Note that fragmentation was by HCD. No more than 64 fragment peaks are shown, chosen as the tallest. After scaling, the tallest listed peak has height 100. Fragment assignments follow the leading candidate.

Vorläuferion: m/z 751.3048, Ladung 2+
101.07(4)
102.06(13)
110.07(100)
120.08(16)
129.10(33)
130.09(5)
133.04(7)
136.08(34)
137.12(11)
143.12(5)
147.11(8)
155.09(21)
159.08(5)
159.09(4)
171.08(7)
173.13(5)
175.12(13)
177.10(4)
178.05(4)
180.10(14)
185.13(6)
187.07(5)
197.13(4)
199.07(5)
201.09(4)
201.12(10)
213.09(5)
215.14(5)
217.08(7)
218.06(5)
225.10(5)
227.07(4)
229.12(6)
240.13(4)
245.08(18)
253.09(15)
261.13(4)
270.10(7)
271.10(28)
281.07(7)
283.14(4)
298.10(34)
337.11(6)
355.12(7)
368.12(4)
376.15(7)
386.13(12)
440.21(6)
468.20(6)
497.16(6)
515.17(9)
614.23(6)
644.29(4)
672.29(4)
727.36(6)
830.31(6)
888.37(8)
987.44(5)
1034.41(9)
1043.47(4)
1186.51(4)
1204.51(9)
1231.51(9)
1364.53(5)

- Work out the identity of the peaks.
  271.10 is y2; 386.13 is y3; 515.17 is y4; 830.31 is y7; 1034.41 is y9; 1204.51 is y11; 1364.53 is y12; 298.10 is b2; 355.12 is b3; 468.20 is b4; 672.29 is b6; 888.37 is b8; 987.44 is b9; 1231.51 is b11; 253.09 is y2-H2O; 368.12 is y3-H2O; 497.16 is y4-H2O; 1186.51 is y11-H2O; 337.11 is b3-H2O; 270.10 is a2; 440.21 is a4; 644.29 is a6; 199.07 is int. SE-H2O; 201.12 is int. EV-CO; 217.08 is int. SE; 218.06 is int. C[Carbamidomethyl]G; 227.07 is int. ED-H2O; 229.12 is int. EV; 245.08 is int. ED; 102.06 is imm E; 110.07 is imm H; 120.08 is imm F; 133.04 is imm C(cam)

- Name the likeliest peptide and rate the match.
  HC[Carbamidomethyl]GLGFSEVEDHD (prob. 0.99)

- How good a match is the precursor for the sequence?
  Calculated m/z: 751.3043; error: +0.7 ppm.

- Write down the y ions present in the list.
  y2, y3, y4, y7, y9, y11 and y12.

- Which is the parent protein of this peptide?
  Small acidic protein (SMAP, O00193), residues 99 to 111.

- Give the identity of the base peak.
  The m/z 110.07 peak is imm H, meaning the immonium ion of histidine.